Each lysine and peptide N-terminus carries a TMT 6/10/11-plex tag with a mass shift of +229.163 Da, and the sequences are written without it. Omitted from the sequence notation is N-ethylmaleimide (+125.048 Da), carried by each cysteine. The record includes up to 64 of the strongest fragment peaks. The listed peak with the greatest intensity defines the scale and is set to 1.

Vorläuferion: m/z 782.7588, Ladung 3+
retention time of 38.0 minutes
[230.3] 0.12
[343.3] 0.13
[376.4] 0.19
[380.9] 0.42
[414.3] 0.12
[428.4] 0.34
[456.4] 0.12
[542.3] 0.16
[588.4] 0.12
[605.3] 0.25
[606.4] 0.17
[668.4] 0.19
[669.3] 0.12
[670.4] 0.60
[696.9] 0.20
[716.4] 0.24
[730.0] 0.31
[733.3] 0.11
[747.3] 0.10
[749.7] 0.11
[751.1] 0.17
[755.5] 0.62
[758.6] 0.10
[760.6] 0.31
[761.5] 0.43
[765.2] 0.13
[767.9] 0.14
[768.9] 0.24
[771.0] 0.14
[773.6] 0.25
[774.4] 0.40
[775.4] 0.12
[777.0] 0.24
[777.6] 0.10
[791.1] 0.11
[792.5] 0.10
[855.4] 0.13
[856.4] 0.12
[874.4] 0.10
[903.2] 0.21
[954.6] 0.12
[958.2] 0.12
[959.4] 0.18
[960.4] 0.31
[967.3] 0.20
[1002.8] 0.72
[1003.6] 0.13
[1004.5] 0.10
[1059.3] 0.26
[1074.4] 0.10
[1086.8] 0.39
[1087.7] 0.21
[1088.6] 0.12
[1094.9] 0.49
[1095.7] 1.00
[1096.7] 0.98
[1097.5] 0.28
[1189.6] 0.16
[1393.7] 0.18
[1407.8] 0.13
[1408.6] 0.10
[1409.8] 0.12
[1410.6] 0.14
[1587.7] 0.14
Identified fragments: y15++ = 1002.8, b4 = 670.4, y3++ = 380.9, b15++ = 1086.8, b6++ = 428.4, y3 = 760.6, parent-H2O+++ = 777.0, y13++ = 903.2, y14++ = 967.3, y9++ = 696.9, b3 = 542.3, b6 = 855.4, b1 = 343.3, b7 = 954.6, b2 = 414.3, y6-NH3 = 1074.4
Possible identities:
* LAQQNAVTSLSEDCKR 99%
Modified residues: only the fixed ones | Calculated mass: 2345.2415 Da | Mass error: +5.6 ppm | Bonds covered: 8 of 15 | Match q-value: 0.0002 | Protein match: Protein-tyrosine kinase 2-beta (Ptk2b, Q9QVP9) | Organism: Mus musculus | Residues whose order the peaks leave open: N5-A6, T8-D13, C14-K15

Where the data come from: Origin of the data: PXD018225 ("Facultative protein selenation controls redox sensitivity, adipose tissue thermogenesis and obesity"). Biological source: Mus musculus. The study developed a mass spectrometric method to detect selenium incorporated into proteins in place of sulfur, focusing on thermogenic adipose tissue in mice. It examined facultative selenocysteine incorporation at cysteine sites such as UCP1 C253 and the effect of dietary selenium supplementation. The enzyme used for digestion was trypsin. For these measurements the instrument was LTQ Orbitrap Velos and fragmentation was done by CID. The fragment scans are low resolution (about ±0.5 m/z).